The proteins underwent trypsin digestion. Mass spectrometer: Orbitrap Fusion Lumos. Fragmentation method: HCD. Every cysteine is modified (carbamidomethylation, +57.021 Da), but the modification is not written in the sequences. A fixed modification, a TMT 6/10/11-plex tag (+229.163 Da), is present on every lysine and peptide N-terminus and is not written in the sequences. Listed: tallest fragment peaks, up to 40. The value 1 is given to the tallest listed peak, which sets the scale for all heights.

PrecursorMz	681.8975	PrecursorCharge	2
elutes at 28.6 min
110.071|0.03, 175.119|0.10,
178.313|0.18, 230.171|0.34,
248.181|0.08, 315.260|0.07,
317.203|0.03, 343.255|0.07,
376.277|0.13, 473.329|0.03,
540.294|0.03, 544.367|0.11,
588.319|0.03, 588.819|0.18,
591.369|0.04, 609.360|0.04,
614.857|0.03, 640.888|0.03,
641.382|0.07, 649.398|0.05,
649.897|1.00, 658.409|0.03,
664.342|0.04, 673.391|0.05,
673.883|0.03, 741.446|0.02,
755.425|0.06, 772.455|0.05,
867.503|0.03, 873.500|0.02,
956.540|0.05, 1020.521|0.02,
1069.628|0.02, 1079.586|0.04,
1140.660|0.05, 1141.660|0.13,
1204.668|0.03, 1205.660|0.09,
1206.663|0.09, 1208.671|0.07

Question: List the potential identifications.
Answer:
#1 LM[+15.9949]TNNPAK [confident, 99%]

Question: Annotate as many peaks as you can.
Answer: tag ion = 230.171; a1 = 315.260; b1 = 343.255; y1 = 376.277; y3 = 544.367; y4-NH3 = 641.382; precursor-CH4SO²⁺ = 649.897; y4 = 658.409; y5-NH3 = 755.425; y5 = 772.455; y6 = 873.500; y7-CH4SO = 956.540

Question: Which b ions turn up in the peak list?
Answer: b1.

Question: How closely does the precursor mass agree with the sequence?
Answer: The computed m/z is 681.8944; the error is therefore +4.5 ppm.

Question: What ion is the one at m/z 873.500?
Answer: m/z 873.500 is labelled y6, which refers to the last 6 residues (TNNPAK), charge 1+.